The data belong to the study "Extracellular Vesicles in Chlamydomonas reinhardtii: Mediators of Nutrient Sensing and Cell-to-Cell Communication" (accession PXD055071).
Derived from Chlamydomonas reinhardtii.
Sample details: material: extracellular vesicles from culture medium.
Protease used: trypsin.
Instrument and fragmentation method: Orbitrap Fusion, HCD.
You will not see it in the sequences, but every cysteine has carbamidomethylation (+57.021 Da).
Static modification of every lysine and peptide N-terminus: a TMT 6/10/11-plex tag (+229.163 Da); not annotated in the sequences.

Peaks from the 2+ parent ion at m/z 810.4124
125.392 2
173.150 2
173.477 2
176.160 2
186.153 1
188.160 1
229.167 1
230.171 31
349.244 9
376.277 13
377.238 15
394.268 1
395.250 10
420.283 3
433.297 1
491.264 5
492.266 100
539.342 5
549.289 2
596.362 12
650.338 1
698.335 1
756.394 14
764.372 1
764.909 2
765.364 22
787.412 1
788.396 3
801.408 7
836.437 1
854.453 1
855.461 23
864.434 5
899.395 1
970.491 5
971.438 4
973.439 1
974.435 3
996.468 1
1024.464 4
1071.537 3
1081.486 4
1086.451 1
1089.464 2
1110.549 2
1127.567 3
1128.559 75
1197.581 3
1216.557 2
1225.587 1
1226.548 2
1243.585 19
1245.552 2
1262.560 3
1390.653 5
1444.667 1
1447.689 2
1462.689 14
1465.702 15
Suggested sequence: FN(deam)GTDVCGYK
Estimated confidence: very strong
Also possible: none close
Calculated mass: 1618.8067 Da; Precursor mass error: +2.2 ppm; Bonds covered: 9 of 9; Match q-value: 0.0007; Precursor neutral mass: 1618.810 Da
Explained peaks: {"whole tag": 230.17, "a1": 349.24, "y1": 376.28, "b1": 377.24, "b2": 492.27, "y2": 539.34, "b3": 549.29, "y3": 596.36, "b4": 650.34, "y4": 756.39, "b5": 765.36, "precursor-18^2": 801.41, "a6": 836.44, "y5": 855.46, "b6": 864.43, "y6": 970.49, "a7": 996.47, "b7": 1024.46, "y7": 1071.54, "b8": 1081.49, "y8-18": 1110.55, "y8": 1128.56, "b9-18": 1226.55, "y9": 1243.59}